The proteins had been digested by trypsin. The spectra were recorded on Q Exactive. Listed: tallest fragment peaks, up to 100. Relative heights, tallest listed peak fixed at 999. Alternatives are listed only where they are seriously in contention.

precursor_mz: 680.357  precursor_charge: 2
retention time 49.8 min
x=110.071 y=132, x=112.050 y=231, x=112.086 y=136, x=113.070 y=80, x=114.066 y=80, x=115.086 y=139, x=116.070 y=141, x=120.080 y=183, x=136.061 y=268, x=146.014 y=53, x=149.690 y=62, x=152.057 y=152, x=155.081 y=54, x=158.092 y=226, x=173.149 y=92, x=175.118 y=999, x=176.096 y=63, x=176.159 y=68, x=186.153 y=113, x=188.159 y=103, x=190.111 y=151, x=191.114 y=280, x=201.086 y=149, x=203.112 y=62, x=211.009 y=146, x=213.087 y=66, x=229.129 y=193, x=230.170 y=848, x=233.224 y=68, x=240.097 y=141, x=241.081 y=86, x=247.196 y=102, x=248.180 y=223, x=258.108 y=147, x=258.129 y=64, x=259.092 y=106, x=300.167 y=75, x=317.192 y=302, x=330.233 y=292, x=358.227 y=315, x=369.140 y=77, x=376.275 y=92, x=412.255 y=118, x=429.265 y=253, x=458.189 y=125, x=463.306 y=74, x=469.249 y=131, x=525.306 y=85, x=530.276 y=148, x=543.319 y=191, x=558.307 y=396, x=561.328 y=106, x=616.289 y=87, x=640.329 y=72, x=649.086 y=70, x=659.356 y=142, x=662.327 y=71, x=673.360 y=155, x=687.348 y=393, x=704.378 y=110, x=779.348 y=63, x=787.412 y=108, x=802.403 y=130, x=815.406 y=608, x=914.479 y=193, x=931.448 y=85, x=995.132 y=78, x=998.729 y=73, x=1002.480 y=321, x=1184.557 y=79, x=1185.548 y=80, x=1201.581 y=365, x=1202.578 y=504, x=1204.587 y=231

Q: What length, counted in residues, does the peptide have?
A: 10 residues in total.

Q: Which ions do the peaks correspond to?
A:
175.118 y1
317.192 y3
673.360 y6
802.403 y7
931.448 y8
1002.480 y9
358.227 b1
429.265 b2
558.307 b3
687.348 b4
815.406 b5
914.479 b6
158.092 y1-17
229.129 y2-17
300.167 y3-17
330.233 a1
659.356 a4
787.412 a5
458.189 int AEEQ
112.086 imm. R-17
230.170 intact tag

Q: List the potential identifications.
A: [TMT6plex]-QAEEQVEAAR
ID confidence: 99%
Not ruled out: -